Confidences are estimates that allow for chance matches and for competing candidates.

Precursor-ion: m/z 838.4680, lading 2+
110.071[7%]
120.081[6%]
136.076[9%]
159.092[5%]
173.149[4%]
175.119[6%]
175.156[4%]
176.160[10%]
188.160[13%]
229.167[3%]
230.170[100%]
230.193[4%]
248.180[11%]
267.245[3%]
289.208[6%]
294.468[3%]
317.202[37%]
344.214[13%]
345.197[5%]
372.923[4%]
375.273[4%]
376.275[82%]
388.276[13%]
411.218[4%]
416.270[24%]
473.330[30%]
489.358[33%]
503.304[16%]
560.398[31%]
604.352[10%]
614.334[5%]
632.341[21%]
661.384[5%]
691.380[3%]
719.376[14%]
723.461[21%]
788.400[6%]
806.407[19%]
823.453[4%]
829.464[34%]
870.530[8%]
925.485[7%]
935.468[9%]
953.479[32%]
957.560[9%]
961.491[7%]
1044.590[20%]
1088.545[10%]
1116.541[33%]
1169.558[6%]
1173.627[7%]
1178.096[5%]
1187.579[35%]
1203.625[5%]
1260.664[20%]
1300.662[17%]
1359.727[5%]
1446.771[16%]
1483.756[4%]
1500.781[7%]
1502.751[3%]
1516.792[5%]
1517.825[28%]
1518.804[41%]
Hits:
* [+229.1629]-SVSESSFYAIK[+229.1629] (99%)
Observed mass: 1674.921 Da
Order taken from the database: none
Interpreted peaks: {"F immonium": 120.081, "Y immonium": 136.076, "whole tag": 230.170, "a1": 289.208, "b1": 317.202, "y1": 376.275, "a2": 388.276, "b2": 416.270, "y2": 489.358, "b3": 503.304, "y3": 560.398, "a4": 604.352, "b4-H2O": 614.334, "b4": 632.341, "a5": 691.380, "b5": 719.376, "y4": 723.461, "b6-H2O": 788.400, "b6": 806.407, "prec-H2O++": 829.464, "y5": 870.530, "a7": 925.485, "b7-H2O": 935.468, "b7": 953.479, "y6": 957.560, "y7": 1044.590, "a8": 1088.545, "b8": 1116.541, "b9-H2O": 1169.558, "y8": 1173.627, "b9": 1187.579, "y9": 1260.664, "b10": 1300.662, "y10": 1359.727}

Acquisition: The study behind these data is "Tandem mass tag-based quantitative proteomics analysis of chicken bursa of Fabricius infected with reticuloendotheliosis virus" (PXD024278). The sample was taken from Gallus gallus. The sample: strain: specific-pathogen-free chicken; material: bursa of Fabricius; fraction: 5. Digestion of the proteins employed trypsin. Instrument: Q Exactive Plus; fragmentation: HCD.